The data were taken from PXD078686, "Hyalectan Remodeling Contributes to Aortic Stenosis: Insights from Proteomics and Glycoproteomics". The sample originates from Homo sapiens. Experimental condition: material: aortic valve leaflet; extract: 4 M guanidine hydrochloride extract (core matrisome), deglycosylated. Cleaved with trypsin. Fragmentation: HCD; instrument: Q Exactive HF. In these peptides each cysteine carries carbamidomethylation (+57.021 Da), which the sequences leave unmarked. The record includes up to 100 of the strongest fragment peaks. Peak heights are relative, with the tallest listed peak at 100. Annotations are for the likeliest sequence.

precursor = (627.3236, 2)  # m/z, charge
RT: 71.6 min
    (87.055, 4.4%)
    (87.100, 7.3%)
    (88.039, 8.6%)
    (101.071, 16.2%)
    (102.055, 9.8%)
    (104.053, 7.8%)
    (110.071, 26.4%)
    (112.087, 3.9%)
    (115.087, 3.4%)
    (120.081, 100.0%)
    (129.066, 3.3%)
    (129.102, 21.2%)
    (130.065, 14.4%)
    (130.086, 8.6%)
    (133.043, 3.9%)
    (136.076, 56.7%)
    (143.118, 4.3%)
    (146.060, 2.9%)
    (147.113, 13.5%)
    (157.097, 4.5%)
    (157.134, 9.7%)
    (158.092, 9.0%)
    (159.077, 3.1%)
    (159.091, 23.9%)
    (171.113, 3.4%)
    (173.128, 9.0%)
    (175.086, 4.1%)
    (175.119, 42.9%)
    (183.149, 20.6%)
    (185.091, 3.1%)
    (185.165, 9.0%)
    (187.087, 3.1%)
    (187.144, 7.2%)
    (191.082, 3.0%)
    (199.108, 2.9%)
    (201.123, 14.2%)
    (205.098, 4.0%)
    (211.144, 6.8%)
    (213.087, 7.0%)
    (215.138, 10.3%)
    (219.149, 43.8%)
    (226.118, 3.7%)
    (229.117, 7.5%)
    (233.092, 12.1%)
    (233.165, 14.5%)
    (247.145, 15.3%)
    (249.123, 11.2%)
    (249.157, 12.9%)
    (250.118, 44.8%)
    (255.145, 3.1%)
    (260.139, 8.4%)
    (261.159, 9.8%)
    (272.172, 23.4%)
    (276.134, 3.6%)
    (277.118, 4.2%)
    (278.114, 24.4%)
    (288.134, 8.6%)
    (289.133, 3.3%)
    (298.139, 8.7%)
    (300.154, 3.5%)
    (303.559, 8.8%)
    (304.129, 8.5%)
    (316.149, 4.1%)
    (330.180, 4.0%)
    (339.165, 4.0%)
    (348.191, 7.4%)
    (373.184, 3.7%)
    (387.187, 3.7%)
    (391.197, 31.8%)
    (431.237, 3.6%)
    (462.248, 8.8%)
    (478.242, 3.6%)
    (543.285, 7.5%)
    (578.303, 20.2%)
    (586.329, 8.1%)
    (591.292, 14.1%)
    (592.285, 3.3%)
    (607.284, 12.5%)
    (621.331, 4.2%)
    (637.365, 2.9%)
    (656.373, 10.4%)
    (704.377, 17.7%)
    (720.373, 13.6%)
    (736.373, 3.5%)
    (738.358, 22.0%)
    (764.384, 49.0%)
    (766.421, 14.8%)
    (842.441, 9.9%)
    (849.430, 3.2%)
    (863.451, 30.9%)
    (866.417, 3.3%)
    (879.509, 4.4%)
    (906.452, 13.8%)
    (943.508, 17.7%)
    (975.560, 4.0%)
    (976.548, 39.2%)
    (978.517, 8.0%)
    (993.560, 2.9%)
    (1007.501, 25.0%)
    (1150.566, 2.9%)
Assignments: 120.081 -> F immonium; 219.149 -> a2; 175.119 -> y1; 1007.501 -> y8; 159.091 -> W immonium; 704.377 -> y6; 247.145 -> b2; 591.292 -> y5; 906.452 -> y7; 102.055 -> E immonium; 158.092 -> y1-NH3; 462.248 -> y4; 104.053 -> M immonium; 348.191 -> b3; 330.180 -> b3-H2O; 112.087 -> R-NH3 immonium; 300.154 -> internal IEG; 289.133 -> y2-NH3
Suggested sequence: FVTW[+15.9949]IEGVMR (0.70)
Precursor neutral mass: 1252.633 Da